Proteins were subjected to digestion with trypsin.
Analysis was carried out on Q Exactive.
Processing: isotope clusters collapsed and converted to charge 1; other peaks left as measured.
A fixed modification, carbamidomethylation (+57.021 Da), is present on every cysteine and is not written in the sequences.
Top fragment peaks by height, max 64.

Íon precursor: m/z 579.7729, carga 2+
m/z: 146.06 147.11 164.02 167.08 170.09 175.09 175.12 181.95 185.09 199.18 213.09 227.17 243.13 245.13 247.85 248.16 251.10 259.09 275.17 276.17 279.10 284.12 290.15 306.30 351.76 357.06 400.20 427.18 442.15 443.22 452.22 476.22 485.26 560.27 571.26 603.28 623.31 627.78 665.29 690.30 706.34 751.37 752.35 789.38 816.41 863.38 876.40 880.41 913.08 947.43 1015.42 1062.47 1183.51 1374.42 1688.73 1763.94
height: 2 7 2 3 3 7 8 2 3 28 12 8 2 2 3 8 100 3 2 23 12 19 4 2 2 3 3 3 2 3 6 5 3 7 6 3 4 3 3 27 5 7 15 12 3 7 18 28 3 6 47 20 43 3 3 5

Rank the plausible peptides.
PNASVSSPEDR - 99%

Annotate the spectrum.
y1+ +R (175.12), y2+ +D (290.15), y5+ +SPE (603.28), y6+ +S (690.30), y7+ +V (789.38), y8+ +S (876.40), y9+ +A (947.43), b5-NH3+ (452.22), precursor-NH3++ (571.26)

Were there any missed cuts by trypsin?
Count: 0.

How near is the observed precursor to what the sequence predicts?
The expected m/z is 579.7729, making the error 0.0 ppm.

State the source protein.
Trifunctional enzyme subunit alpha, mitochondrial (ech-1.2, Q9GYT0), residues 681 to 691.

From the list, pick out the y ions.
y1, y2, y5, y6, y7, y8 and y9.